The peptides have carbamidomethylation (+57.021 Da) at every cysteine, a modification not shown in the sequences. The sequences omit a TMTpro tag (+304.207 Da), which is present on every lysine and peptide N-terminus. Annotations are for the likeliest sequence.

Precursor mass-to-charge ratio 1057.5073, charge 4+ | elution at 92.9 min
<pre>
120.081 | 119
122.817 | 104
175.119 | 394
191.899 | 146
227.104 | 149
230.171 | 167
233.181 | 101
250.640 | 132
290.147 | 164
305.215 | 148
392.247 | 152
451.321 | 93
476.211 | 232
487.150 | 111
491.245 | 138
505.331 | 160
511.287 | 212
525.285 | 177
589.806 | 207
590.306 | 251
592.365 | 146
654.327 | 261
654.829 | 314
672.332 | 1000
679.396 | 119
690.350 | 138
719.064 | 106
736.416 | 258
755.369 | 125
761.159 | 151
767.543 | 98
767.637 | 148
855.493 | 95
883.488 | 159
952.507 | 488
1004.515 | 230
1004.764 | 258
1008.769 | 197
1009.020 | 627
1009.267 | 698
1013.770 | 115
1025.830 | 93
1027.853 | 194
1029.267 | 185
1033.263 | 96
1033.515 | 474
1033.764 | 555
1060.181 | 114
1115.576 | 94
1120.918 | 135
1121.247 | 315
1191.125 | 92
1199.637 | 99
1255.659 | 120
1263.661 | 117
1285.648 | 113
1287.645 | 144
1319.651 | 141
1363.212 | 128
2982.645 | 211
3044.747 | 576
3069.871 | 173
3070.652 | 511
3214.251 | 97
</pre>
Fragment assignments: 120.081 -> F immonium, 175.119 -> y1, 290.147 -> y2, 305.215 -> cleaved tag, 392.247 -> b1, 476.211 -> y4, 505.331 -> b2, 592.365 -> b3, 654.327 -> y6-H2O, 672.332 -> y6, 679.396 -> b4, 736.416 -> b5, 755.369 -> y7-H3PO4, 855.493 -> a6, 883.488 -> b6, 952.507 -> b7-H3PO4, 1285.648 -> y8
Candidate peptides: {"SLSSGFS[+79.9663]PEEAQQQDEEFEKKT[+79.9663]PVGEDR": "90%"}
Chemical formula: C157[13C]21H281N39[15N]6O68P2
Monoisotopic mass: 4225.9915 Da
Mass error: +2.0 ppm
Cleavages seen: 11 of 27
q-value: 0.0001
Protein: 182 kDa tankyrase-1-binding protein (Tnks1bp1, P58871)
Location: 974-1001
Protein's organism: Mus musculus
Residues the ladder does not order: S7-K20, K21-T22, P23-V24, G25-E26

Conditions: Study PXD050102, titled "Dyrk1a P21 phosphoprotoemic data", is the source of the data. Taxonomy: Mus musculus. The study characterises knock-in mice carrying a human autism-linked Dyrk1a frameshift mutation (I48K) and tests whether early chronic lithium treatment rescues their phenotypes. Whole-brain phospho-proteomes were compared between wild-type and mutant mice, vehicle- or lithium-treated, at postnatal day 21. Only two fraction runs are deposited, so each run likely holds several conditions. Sample details: material: whole brain; time: postnatal day 21; extract: phosphopeptide immunoaffinity enrichment. The protease used was trypsin. Instrument used: Orbitrap Fusion. Fragmentation used: HCD.